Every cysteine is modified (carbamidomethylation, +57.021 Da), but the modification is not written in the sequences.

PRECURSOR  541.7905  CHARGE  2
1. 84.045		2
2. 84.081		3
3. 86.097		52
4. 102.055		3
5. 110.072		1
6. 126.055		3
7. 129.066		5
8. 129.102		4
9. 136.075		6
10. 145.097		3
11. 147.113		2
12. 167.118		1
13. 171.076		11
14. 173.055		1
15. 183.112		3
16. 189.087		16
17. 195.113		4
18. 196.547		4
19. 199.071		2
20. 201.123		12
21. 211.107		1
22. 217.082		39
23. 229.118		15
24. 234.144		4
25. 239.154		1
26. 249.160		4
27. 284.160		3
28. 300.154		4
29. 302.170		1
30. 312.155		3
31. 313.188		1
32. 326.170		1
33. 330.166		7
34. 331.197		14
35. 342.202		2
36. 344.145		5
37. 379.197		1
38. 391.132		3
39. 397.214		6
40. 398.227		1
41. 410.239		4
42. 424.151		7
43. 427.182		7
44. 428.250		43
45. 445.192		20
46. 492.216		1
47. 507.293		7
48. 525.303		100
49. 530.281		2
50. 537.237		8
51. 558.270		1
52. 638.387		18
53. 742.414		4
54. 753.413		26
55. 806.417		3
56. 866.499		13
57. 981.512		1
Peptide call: TDIDLPPPSK
Assignment confidence: 99%
Modified residues: none
Chemical formula: C48H79N11O17
Monoisotopic mass: 1081.5655 Da
Intensity explained: 82%
Backbone bonds with an ion: 8 of 9
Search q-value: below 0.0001
Marked peaks:
* 525.303 = y5
* 86.097 = immonium L/I
* 428.250 = y4
* 217.082 = b2
* 753.413 = y7
* 445.192 = b4
* 638.387 = y6
* 189.087 = a2
* 229.118 = internal DI
* 331.197 = y3
* 866.499 = y8
* 201.123 = internal DI-CO
* 330.166 = b3
* 507.293 = y5-H2O
* 427.182 = b4-H2O
* 344.145 = internal DID
* 195.113 = internal PP
* 234.144 = y2
* 410.239 = y4-H2O
* 129.102 = y1-H2O
* 312.155 = b3-H2O
* 84.081 = immonium K-NH3
* 147.113 = y1
* 199.071 = b2-H2O
* 342.202 = internal IDL
* 313.188 = y3-H2O
* 302.170 = a3
* 379.197 = internal PPPS
* 167.118 = internal PP-CO
* 326.170 = internal DLP

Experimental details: Species of origin: Sordaria macrospora. Sample details: strain: R19027 (wild type); genotype: wild type; genome: PRJNA391581; material: mycelium; time: 7 days; medium: BMM liquid medium; method: trypsin digestion, pH 8. The peptides result from digestion with trypsin.